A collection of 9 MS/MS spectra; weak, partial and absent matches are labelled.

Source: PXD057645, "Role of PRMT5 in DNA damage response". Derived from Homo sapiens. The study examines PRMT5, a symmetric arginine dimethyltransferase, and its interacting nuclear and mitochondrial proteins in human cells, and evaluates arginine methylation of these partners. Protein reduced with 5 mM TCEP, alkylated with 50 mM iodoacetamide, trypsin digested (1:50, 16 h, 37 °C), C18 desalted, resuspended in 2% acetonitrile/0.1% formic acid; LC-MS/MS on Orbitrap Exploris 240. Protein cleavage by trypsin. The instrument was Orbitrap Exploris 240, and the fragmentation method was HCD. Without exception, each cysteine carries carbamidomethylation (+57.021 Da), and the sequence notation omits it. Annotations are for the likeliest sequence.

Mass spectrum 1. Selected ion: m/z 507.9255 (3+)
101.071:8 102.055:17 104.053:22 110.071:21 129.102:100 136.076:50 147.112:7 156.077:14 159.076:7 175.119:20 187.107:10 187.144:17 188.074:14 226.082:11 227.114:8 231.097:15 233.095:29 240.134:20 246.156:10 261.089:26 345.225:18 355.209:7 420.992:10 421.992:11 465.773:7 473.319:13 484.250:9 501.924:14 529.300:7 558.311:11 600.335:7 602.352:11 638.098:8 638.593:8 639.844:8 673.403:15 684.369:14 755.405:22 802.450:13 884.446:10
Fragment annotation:
* 175.119 = y1
* 246.156 = y2
* 345.225 = y3
* 473.319 = y4
* 673.403 = y6
* 802.450 = y7
* 465.773 = y8 2+
* 558.311 = y10 2+
* 639.844 = y11 2+
* 226.082 = b2-H2O
* 102.055 = a1
* 501.924 = p-H2O 3+
* 101.071 = imm(Q)
* 136.076 = imm(Y)
Peptide call: ENYGQKEAEKVAR [very high]
Theoretical neutral mass: 1520.7583 Da; Error: -2.4 ppm; Share of listed intensity explained: 33%; From protein: Farnesyl pyrophosphate synthase (FDPS, P14324)

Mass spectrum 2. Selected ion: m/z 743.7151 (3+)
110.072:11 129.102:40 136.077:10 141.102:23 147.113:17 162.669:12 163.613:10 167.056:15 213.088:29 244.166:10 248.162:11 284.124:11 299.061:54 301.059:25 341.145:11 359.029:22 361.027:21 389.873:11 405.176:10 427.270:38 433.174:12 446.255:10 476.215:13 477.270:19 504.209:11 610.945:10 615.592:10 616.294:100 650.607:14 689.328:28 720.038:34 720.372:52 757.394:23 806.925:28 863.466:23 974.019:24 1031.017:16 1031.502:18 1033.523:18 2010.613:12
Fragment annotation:
* 147.113 = y1
* 248.162 = y2
* 477.270 = y4
* 1033.523 = y10
* 757.394 = y14 2+
* 806.925 = y15 2+
* 863.466 = y16 2+
* 1031.017 = y19 2+
* 720.038 = y20 3+
* 284.124 = b3
* 341.145 = b4
* 504.209 = b5
* 129.102 = y1-H2O
* 141.102 = a2
* 476.215 = a5
* 433.174 = int. PDGY
* 110.072 = imm(H)
* 136.077 = imm(Y)
* 720.372 = y20 3+ iso1
Peptide call: APDGYIVKSQHSGNAQVTQTK [very high]
Theoretical neutral mass: 2228.1186 Da; Error: +2.2 ppm; Share of listed intensity explained: 44%; From protein: ATP-dependent RNA helicase DDX1 (DDX1, Q92499)

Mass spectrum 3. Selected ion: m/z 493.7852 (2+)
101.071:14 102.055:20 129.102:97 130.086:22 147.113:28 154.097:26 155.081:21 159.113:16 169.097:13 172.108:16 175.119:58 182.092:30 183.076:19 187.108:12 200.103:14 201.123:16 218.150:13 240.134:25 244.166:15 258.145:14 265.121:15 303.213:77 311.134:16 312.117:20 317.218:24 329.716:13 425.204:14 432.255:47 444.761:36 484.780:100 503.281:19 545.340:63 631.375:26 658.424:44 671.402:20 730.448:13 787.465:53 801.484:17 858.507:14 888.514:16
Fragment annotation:
* 175.119 = y1
* 303.213 = y2
* 432.255 = y3
* 545.340 = y4
* 658.424 = y5
* 329.716 = y5 2+
* 787.465 = y6
* 858.507 = y7
* 200.103 = b2
* 182.092 = b2-H2O
* 183.076 = b2-NH3
* 311.134 = b3-H2O
* 312.117 = b3-NH3
* 425.204 = b4-NH3
* 101.071 = a1
* 172.108 = a2
* 484.780 = p-H2O 2+
* 240.134 = int. EK-H2O
* 258.145 = int. EK
* 102.055 = imm(E)
Peptide call: QAELLEKR [very high]
Theoretical neutral mass: 985.5556 Da; Error: +0.2 ppm; Share of listed intensity explained: 59%

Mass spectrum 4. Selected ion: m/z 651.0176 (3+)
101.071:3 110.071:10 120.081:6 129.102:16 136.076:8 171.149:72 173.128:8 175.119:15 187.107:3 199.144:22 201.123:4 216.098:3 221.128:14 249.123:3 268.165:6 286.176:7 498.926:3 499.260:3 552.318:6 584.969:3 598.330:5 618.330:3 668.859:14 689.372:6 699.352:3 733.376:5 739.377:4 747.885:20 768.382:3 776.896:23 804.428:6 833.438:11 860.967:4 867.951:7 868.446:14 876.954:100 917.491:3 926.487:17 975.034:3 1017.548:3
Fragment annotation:
* 175.119 = y1
* 552.318 = y4
* 689.372 = y5
* 1017.548 = y8
* 668.859 = y10 2+
* 733.376 = y11 2+
* 776.896 = y12 2+
* 833.438 = y13 2+
* 876.954 = y14 2+
* 584.969 = y14 3+
* 926.487 = y15 2+
* 199.144 = b2
* 286.176 = b3
* 768.382 = y12-NH3 2+
* 867.951 = y14-H2O 2+
* 868.446 = y14-NH3 2+
* 917.491 = y15-H2O 2+
* 268.165 = b3-H2O
* 171.149 = a2
* 173.128 = int. SL-CO
* 187.107 = int. VS
* 201.123 = int. SL
* 216.098 = int. QS
* 101.071 = imm(Q)
* 110.071 = imm(H)
* 136.076 = imm(Y)
Peptide call: VVSLSEYRQSLHTYLR [very high]
Theoretical neutral mass: 1950.0323 Da; Error: -0.7 ppm; Share of listed intensity explained: 81%; From protein: Nucleolar protein 56 (NOP56, O00567)

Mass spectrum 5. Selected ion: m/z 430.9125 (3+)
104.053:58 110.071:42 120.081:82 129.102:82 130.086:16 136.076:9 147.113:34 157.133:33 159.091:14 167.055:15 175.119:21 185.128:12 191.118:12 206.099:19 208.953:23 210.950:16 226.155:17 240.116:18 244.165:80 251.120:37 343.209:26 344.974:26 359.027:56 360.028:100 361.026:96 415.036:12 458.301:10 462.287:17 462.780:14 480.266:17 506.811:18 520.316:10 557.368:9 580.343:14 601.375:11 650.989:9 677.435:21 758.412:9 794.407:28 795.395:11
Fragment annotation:
* 147.113 = y1
* 244.165 = y2
* 458.301 = y4
* 557.368 = y5
* 506.811 = y9 2+
* 580.343 = y10 2+
* 129.102 = y1-H2O
* 130.086 = y1-NH3
* 226.155 = y2-H2O
* 462.287 = y8-H2O 2+
* 462.780 = y8-NH3 2+
* 251.120 = a2
* 104.053 = imm(M)
* 120.081 = imm(F)
Peptide call: MFAQQKVTLPK [very high]
Theoretical neutral mass: 1289.7166 Da; Error: -0.7 ppm; Share of listed intensity explained: 42%; From protein: Replication factor C subunit 2 (RFC2, P35250)

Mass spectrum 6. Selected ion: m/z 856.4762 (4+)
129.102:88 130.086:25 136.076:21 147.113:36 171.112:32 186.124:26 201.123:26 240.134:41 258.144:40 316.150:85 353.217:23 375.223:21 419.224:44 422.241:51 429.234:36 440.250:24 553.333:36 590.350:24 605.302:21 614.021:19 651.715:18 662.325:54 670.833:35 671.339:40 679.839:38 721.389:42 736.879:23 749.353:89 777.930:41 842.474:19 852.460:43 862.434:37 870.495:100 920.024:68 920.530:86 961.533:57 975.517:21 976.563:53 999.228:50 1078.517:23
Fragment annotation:
* 147.113 = y1
* 375.223 = y3
* 590.350 = y5
* 721.389 = y12 2+
* 777.930 = y13 2+
* 870.495 = y15 2+
* 920.024 = y16 2+
* 976.563 = y17 2+
* 316.150 = b3
* 429.234 = b4
* 842.474 = b8
* 679.839 = b12 2+
* 129.102 = y1-H2O
* 130.086 = y1-NH3
* 258.144 = y2-H2O
* 670.833 = b12-H2O 2+
* 186.124 = int. GK
* 201.123 = int. LS
* 671.339 = b12-H2O 2+ iso1
* 920.530 = y16 2+ iso1
Peptide call: SDLLLSGRDWNTLIVGKLSPWIRPDSKVEK [high]
Theoretical neutral mass: 3421.8722 Da; Error: +1.0 ppm; Share of listed intensity explained: 56%; From protein: Protein arginine N-methyltransferase 5 (PRMT5, O14744)

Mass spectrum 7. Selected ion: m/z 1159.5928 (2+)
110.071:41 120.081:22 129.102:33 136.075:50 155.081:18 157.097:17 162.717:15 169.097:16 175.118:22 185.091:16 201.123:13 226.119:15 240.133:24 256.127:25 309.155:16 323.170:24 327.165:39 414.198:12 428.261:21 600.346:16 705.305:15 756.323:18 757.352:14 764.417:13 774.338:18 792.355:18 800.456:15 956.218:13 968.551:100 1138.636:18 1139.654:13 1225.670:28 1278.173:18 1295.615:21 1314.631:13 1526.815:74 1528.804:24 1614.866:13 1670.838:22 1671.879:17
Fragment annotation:
* 175.118 = y1
* 428.261 = y4
* 600.346 = y6
* 800.456 = y8
* 968.551 = y10
* 1138.636 = y12
* 1225.670 = y13
* 1526.815 = y16
* 185.091 = b2
* 256.127 = b3
* 327.165 = b4
* 414.198 = b5
* 792.355 = b9
* 309.155 = b4-H2O
* 774.338 = b9-H2O
* 157.097 = a2
* 155.081 = int. PG
* 169.097 = int. PA
* 201.123 = int. SL
* 240.133 = int. PAA
* 120.081 = imm(F)
Peptide call: SPAASSFGSPGFSGLPASLATGPVR [very high]
Theoretical neutral mass: 2317.1703 Da; Error: +0.3 ppm; Share of listed intensity explained: 58%; From protein: Nucleoporin NUP42 (NUP42, O15504)

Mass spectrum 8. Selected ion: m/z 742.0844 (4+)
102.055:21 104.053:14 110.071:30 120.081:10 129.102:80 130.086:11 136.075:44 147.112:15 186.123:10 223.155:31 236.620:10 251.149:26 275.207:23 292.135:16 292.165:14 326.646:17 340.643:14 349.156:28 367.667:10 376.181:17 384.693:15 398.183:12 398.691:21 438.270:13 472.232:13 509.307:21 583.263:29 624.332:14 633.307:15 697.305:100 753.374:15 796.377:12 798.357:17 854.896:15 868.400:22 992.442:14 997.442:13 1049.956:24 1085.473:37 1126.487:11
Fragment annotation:
* 147.112 = y1
* 275.207 = y2
* 438.270 = y3
* 509.307 = y4
* 624.332 = y5
* 753.374 = y6
* 868.400 = y7
* 997.442 = y8
* 1126.487 = y9
* 992.442 = y15 2+
* 1049.956 = y16 2+
* 1085.473 = y17 2+
* 251.149 = b2
* 398.183 = b3
* 583.263 = b5
* 292.135 = b5 2+
* 697.305 = b6
* 349.156 = b6 2+
* 796.377 = b7
* 398.691 = b7 2+
* 798.357 = b13 2+
* 854.896 = b14 2+
* 129.102 = y1-H2O
* 130.086 = y1-NH3
* 633.307 = b6-CH4SO
* 340.643 = b6-NH3 2+
* 223.155 = a2
* 292.165 = int. YK
* 102.055 = imm(E)
* 104.053 = imm(M)
* 110.071 = imm(H)
* 136.075 = imm(Y)
Peptide call: HIM[+15.9949]GQNVADYMRYLMEEDEDAYKK [very high]
Theoretical neutral mass: 2964.3092 Da; Error: -0.2 ppm; Share of listed intensity explained: 88%; From protein: Large ribosomal subunit protein uL18 (RPL5, P46777)

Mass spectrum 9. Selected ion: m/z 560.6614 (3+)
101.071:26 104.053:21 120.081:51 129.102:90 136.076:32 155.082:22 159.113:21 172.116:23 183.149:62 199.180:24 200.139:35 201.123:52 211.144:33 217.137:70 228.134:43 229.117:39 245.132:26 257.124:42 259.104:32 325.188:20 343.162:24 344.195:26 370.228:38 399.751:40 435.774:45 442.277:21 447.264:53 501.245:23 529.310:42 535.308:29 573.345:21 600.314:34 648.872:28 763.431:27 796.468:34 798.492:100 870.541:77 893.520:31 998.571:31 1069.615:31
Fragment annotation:
* 870.541 = y8
* 435.774 = y8 2+
* 259.104 = b4
* 129.102 = y1-H2O
Peptide call: SGGGIVEPIPLNIKTGK [low]